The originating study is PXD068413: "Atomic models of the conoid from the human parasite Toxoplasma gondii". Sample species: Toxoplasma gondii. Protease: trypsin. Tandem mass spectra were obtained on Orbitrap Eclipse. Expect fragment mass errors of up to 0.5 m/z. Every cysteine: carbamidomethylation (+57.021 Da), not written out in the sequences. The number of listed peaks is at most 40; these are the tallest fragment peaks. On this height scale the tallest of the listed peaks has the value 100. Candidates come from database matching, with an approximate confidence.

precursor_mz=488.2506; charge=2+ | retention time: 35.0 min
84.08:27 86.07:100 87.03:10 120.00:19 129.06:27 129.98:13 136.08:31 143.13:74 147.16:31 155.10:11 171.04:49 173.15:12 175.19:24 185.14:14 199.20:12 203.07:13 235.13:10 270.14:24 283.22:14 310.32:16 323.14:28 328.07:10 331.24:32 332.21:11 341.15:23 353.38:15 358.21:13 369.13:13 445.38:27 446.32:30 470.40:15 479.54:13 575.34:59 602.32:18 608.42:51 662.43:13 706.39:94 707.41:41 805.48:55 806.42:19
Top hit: GIVMEDVGR (prob. 0.99)
Formula: C40H70N12O14S
Calculated mass: 974.4855 Da
Explained intensity: 55%
Cleavages seen: 6 of 8
Protein's organism: Toxoplasma gondii
Annotated peaks: {"imm. L/I": 86.07, "a2": 143.13, "b2": 171.04, "y1": 175.19, "b3": 270.14, "y3": 331.24, "y4": 446.32, "p-H2O^2+": 479.54, "y5": 575.34, "y6": 706.39, "y6 13C": 707.41, "y7": 805.48, "y7 13C": 806.42}